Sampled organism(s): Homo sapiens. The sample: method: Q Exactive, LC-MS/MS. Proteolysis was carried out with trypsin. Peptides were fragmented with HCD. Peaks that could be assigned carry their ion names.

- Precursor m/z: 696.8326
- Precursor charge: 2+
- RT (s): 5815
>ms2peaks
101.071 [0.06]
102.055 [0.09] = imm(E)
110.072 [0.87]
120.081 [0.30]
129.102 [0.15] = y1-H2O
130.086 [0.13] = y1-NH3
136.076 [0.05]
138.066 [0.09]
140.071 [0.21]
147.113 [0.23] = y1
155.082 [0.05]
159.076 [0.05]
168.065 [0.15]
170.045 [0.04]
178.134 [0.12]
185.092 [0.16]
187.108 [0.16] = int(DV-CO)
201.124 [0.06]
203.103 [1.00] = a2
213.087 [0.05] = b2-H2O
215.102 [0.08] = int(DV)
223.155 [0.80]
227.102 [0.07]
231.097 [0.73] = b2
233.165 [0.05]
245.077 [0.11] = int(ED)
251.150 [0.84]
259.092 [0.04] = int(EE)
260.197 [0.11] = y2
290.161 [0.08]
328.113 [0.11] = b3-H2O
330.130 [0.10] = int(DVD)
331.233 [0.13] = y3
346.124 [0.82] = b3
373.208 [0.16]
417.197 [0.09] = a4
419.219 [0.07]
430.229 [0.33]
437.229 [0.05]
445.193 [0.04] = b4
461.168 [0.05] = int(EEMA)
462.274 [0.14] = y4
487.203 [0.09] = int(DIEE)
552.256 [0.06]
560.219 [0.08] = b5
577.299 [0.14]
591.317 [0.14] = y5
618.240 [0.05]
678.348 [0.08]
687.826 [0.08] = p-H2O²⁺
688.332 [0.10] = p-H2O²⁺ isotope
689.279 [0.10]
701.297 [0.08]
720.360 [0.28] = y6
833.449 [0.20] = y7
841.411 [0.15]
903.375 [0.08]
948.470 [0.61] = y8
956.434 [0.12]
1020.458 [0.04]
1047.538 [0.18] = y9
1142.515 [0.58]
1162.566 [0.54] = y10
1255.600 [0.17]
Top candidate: TEDVDIEEMALK
Estimated probability: 0.99
Modified residues: none | Chemical formula: C58H97N13O24S | Bonds covered: 10 of 11 | Protein match: O-phosphoseryl-tRNA(Sec) selenium transferase (SEPSECS, Q9HD40) | Residues: 476-487 | Protein's organism: Homo sapiens | Order not fixed by the main ion series: T1-E2